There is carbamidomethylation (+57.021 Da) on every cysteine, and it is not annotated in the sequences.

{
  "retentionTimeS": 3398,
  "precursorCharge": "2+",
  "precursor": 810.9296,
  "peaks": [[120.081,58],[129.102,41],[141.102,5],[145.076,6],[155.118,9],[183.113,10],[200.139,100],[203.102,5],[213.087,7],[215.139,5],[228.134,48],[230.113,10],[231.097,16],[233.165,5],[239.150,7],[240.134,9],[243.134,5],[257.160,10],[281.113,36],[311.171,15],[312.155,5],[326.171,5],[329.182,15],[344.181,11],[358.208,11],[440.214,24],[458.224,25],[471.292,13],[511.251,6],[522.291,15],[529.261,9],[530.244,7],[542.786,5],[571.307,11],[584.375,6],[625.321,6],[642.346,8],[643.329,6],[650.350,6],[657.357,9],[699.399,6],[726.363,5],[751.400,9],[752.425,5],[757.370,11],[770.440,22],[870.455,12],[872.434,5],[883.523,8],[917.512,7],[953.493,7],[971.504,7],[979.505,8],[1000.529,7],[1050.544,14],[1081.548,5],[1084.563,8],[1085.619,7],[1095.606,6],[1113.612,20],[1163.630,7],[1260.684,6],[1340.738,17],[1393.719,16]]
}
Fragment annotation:
ion	m/z
y(2)	281.113
y(4)	522.291
y(5)	650.350
y(6)	751.400
y(8)	979.505
y(9)	1050.544
y(10)	1163.630
y(12)	1393.719
b(2)	228.134
b(3)	329.182
b(4)	458.224
b(5)	571.307
b(6)	642.346
b(7)	757.370
b(8)	870.455
b(9)	971.504
b(12)	1340.738
b(3)-H2O	311.171
b(3)-NH3	312.155
b(4)-H2O	440.214
b(6)-NH3	625.321
b(9)-H2O	953.493
b(10)-H2O	1081.548
a(2)	200.139
int TE-CO	203.102
int TE-H2O	213.087
int IT	215.139
int TQ	230.113
int TE	231.097
int EI	243.134
int QK	257.160
int ITE-H2O	326.171
int ITE	344.181
int TQK	358.208
int LTQK	471.292
imm. F	120.081
Interpretation: NITEIADLTQKIFD 0.99
Modified residues: none | Matched intensity: 70% | Bonds covered: 10 of 13 | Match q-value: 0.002 | Protein: Troponin I, cardiac muscle (TNNI3, P19429) | Residues: 121-134 | Organism: Homo sapiens | Neutral mass: 1619.845 Da | Specificity: one end was not made by the enzyme | Order not fixed by the main ion series: N1-I2, K11-I12, F13-D14

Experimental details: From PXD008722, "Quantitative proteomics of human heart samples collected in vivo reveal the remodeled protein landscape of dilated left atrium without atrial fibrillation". The sample material stems from Homo sapiens. The sample: material: right atrium biopsy; clinical group: mitral valve regurgitation; fraction: 1. Proteins were proteolysed with trypsin. Fragmentation by HCD; spectra measured on Q Exactive.